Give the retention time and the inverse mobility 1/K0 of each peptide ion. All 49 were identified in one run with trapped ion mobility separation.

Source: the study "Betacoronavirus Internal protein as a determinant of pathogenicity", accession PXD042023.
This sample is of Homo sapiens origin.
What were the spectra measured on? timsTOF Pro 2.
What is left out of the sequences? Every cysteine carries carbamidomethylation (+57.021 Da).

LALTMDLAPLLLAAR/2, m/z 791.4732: 55.2 min, 1/K0 1.064
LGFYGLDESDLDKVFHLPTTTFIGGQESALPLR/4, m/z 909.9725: 54.4 min, 1/K0 1.122
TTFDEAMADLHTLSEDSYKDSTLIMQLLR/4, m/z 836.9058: 57.3 min, 1/K0 1.042
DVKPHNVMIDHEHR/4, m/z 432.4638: 11.4 min, 1/K0 0.779
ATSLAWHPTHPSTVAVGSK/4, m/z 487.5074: 24.1 min, 1/K0 0.867
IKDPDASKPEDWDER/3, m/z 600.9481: 19.3 min, 1/K0 0.824
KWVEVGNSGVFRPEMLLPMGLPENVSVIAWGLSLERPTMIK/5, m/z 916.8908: 55.3 min, 1/K0 1.065
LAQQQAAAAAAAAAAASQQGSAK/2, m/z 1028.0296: 30.8 min, 1/K0 1.198
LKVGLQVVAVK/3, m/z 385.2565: 31.0 min, 1/K0 0.775
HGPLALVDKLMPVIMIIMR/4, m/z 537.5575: 56.8 min, 1/K0 0.853
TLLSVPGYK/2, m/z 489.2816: 33.7 min, 1/K0 0.816
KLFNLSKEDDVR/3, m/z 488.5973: 21.3 min, 1/K0 0.815
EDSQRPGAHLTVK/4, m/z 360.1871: 11.5 min, 1/K0 0.746
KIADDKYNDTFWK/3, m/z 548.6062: 25.3 min, 1/K0 0.855
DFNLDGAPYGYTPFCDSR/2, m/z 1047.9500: 46.3 min, 1/K0 1.174
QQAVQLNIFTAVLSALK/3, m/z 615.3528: 58.3 min, 1/K0 0.895
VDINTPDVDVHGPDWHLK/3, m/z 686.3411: 37.4 min, 1/K0 0.920
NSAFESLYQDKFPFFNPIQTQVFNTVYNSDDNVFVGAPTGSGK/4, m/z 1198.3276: 55.3 min, 1/K0 1.119
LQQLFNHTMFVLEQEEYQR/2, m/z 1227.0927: 43.9 min, 1/K0 1.307
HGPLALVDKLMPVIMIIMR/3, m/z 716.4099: 56.8 min, 1/K0 0.957
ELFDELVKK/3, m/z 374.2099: 34.1 min, 1/K0 0.707
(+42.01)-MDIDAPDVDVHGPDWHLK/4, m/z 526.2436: 38.9 min, 1/K0 0.822
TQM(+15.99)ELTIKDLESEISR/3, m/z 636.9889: 38.9 min, 1/K0 0.919
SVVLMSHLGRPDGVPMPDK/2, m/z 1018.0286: 34.8 min, 1/K0 1.203
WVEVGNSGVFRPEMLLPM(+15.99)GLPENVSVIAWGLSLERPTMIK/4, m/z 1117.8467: 56.0 min, 1/K0 1.253
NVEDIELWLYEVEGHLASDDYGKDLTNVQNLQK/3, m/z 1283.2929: 54.4 min, 1/K0 1.282
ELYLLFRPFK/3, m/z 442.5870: 45.2 min, 1/K0 0.812
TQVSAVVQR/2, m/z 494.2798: 15.6 min, 1/K0 0.818
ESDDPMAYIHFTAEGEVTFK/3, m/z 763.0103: 46.1 min, 1/K0 0.950
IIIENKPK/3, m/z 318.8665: 12.1 min, 1/K0 0.692
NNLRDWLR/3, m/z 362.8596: 28.0 min, 1/K0 0.702
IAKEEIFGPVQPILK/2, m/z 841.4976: 39.6 min, 1/K0 1.116
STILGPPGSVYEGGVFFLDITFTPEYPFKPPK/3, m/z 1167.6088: 56.4 min, 1/K0 1.300
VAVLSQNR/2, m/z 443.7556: 14.4 min, 1/K0 0.784
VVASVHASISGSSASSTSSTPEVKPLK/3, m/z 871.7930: 25.6 min, 1/K0 1.077
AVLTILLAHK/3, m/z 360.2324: 36.4 min, 1/K0 0.719
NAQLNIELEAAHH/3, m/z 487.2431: 27.6 min, 1/K0 0.787
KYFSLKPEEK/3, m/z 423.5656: 16.1 min, 1/K0 0.776
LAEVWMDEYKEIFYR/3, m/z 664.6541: 48.2 min, 1/K0 0.906
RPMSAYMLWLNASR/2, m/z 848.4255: 40.9 min, 1/K0 1.095
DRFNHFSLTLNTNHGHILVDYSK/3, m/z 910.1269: 35.9 min, 1/K0 1.031
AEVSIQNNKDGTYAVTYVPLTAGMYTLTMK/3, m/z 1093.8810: 48.2 min, 1/K0 1.323
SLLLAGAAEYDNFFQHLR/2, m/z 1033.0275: 50.0 min, 1/K0 1.327
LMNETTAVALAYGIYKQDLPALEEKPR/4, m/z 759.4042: 48.6 min, 1/K0 1.043
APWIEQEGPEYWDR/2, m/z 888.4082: 41.1 min, 1/K0 1.104
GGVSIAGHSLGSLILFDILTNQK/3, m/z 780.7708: 53.4 min, 1/K0 1.079
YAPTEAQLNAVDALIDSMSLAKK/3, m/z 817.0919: 51.3 min, 1/K0 1.043
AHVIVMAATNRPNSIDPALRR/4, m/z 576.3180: 25.9 min, 1/K0 0.881
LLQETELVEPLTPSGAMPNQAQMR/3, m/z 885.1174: 44.3 min, 1/K0 1.030